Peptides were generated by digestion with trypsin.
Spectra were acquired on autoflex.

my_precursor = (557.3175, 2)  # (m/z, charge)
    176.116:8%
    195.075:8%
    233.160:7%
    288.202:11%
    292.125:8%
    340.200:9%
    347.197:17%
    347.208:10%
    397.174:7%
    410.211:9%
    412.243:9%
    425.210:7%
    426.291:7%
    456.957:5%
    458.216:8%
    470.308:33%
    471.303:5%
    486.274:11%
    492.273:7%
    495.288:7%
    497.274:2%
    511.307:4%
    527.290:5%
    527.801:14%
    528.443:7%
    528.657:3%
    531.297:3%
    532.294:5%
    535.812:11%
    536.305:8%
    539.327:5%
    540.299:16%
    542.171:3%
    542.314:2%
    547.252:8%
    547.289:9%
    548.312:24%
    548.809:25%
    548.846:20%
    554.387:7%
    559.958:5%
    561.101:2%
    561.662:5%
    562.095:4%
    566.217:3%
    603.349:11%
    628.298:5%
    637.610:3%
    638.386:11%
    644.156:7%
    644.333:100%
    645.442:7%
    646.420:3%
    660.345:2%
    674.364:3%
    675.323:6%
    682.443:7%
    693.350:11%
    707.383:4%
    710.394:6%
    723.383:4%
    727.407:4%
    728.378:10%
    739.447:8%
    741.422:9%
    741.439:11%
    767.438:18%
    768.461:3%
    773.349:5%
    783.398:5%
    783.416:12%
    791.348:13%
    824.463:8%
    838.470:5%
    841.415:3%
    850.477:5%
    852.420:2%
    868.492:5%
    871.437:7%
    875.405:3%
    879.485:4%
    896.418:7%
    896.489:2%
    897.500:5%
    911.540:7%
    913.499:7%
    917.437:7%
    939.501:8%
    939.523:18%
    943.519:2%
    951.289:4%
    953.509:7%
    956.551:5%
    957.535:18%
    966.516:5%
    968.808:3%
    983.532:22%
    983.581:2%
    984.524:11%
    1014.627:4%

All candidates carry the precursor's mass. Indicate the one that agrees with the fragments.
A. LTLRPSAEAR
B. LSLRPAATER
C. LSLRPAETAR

C. Tally of matched b and y ions: 3 for A, 5 for B and 8 for C.

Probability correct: 0.98
Matched peaks:
347.208 → y_3
470.308 → b_4
492.273 → y_9-NH3 2+
547.289 → y_5
548.312 → parent-H2O 2+
548.809 → parent-NH3 2+
638.386 → b_6
644.333 → y_6
739.447 → a_7
767.438 → b_7
783.416 → y_7-NH3
850.477 → b_8-H2O
868.492 → b_8
896.489 → y_8-NH3
939.523 → b_9
983.532 → y_9-NH3